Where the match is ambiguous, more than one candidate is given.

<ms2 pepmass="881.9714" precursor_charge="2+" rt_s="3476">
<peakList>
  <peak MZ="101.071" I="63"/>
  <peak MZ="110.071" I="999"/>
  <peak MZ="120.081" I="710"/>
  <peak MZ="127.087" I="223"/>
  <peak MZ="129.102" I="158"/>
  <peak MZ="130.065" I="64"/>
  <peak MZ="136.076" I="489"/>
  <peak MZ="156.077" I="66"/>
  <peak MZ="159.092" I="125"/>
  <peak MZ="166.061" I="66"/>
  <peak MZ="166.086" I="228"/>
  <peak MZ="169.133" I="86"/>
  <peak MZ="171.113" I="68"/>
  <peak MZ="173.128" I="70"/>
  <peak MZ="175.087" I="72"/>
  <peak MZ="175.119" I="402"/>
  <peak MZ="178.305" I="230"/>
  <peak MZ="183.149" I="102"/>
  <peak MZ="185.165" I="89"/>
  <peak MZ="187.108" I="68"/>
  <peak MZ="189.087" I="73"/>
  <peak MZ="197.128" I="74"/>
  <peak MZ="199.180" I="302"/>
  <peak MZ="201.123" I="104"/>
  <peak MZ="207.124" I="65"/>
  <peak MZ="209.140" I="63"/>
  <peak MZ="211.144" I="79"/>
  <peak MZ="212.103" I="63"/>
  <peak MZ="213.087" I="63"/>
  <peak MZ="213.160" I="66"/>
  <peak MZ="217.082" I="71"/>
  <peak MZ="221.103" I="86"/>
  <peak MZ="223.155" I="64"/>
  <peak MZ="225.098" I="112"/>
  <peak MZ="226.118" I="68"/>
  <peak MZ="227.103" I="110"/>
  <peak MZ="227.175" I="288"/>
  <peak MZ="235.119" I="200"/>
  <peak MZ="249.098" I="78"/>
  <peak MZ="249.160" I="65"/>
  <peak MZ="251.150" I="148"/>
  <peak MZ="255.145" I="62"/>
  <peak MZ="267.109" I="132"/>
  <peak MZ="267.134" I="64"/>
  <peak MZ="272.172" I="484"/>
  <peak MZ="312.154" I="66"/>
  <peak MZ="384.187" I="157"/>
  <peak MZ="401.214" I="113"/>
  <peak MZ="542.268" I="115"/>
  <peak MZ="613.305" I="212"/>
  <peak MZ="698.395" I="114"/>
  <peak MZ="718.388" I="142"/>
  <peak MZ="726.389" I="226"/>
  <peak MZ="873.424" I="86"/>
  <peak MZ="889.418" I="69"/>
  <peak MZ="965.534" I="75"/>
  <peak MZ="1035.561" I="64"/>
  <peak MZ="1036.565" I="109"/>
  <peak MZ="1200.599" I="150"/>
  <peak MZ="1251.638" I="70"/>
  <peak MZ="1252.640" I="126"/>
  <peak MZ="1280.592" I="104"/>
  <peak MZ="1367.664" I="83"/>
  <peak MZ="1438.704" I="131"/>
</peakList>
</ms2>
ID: ILVADSEAFVGFLPER
Probability: 0.85
Mods: none; Calculated mass: 1761.9301 Da; Intensity explained: 23%; From protein: Electron transfer flavoprotein alpha/beta-subunit N-terminal domain-containing protein (O3P69_000669, A0AAW0UT87); Protein positions: 76-91; Taxon: Scylla paramamosain
Ion assignments: 175.119: y_1, 401.214: y_3, 718.388: y_6, 1035.561: y_9, 1251.638: y_11, 227.175: b_2, 384.187: y_3-NH3, 199.180: a_2, 120.081: immonium F

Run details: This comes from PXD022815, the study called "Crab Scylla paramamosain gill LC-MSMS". The sample originates from Scylla paramamosain. The protease used was trypsin. Mass spectrometer Orbitrap Fusion Lumos, fragmentation HCD.